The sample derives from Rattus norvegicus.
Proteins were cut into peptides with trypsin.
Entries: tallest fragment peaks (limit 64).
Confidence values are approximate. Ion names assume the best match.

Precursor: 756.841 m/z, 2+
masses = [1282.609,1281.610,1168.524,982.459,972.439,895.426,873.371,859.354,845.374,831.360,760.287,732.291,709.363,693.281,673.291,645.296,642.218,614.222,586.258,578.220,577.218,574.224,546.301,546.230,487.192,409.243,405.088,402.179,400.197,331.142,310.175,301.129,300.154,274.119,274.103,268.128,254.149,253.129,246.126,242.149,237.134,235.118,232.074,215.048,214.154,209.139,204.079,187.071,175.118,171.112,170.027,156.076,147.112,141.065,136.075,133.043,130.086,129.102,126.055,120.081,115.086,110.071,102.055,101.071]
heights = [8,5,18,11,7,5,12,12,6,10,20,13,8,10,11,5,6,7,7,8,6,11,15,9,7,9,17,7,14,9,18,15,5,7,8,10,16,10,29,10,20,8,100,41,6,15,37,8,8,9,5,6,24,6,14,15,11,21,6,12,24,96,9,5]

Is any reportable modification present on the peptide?
Yes. Modification(s): carbamidomethylation on C2.

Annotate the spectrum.
| m/z | ion |
|---|---|
| 232.074 | b2 |
| 110.071 | imm(H) |
| 204.079 | a2 |
| 246.126 | internal-C(cam)L-CO |
| 147.112 | y1 |
| 129.102 | y1-H2O |
| 237.134 | internal-HV |
| 310.175 | y2 |
| 1168.524 | y10 |
| 546.301 | y4 |
| 133.043 | imm(C(cam)) |
| 301.129 | internal-YH |
| 209.139 | internal-HV-CO |
| 400.197 | internal-YHV |
| 136.075 | imm(Y) |
| 130.086 | y1-NH3 |
| 982.459 | y8 |
| 409.243 | y3 |
| 102.055 | imm(E) |
| 331.142 | internal-C(cam)LG |
| 171.112 | internal-LG |
| 187.071 | internal-GE |
| 709.363 | y5 |
| 1282.609 | y11 iso1 |
| 274.103 | internal-GES |
| 402.179 | b4 |
| 487.192 | internal-GEYH |
| 274.119 | internal-C(cam)L |
| 1281.610 | y11 |
| 300.154 | internal-LGE |
| 895.426 | y7 |

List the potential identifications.
1. AC(cam)LGESGEYHVYK [0.99]

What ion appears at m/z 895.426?
m/z 895.426: y7, the last 7 residues (GEYHVYK), charge 1+.

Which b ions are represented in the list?
b2 and b4.

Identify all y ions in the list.
y1, y2, y3, y4, y5, y7, y8, y10 and y11.